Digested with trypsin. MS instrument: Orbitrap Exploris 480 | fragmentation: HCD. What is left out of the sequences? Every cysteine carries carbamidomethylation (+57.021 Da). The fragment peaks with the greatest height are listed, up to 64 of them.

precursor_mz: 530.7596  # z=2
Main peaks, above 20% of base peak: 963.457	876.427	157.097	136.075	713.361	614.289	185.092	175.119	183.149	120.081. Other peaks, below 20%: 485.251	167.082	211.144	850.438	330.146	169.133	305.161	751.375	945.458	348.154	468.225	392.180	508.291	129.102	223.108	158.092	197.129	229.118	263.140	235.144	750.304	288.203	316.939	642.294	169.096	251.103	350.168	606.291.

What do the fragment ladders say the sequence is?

The precursor, m/z 530.7596 with charge state 2+, has neutral mass 1059.505 Da.

y series, C-terminal residue first, counted from water plus a proton (19.018):
y1 175.119: +156.101 = R
y3 485.251: +310.132 = a gap that may be F + Y (this step gives no order)
y4 614.289: +129.038 = E
y5 713.361: +99.072 = V
y6 876.427: +163.066 = Y
y7 963.457: +87.030 = S
Going from the last y ion to the whole peptide (MH+): 97.05 = P

b ladder from the N-terminus, baseline proton = 1.007:
b2 185.092: +184.085 = a gap that may be P + S (this step gives no order)
b3 348.154: +163.062 = Y

Sequence with mass gaps: PSYVE<gap 310.132>R.

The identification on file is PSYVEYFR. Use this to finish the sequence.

310.132 = YF (calculated 310.132)
The peptide's calculated mass is 1059.503 Da.

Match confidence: 99%
What each peak is: 175.119 = y(1), 485.251 = y(3), 614.289 = y(4), 713.361 = y(5), 876.427 = y(6), 963.457 = y(7), 185.092 = b(2), 348.154 = b(3), 158.092 = y(1)-NH3, 305.161 = y(2)-NH3, 468.225 = y(3)-NH3, 167.082 = b(2)-H2O, 330.146 = b(3)-H2O, 157.097 = a(2), 223.108 = internal SY-CO, 229.118 = internal VE, 235.144 = internal YV-CO, 251.103 = internal SY, 263.140 = internal YV, 392.180 = internal YVE, 120.081 = imm. F, 136.075 = imm. Y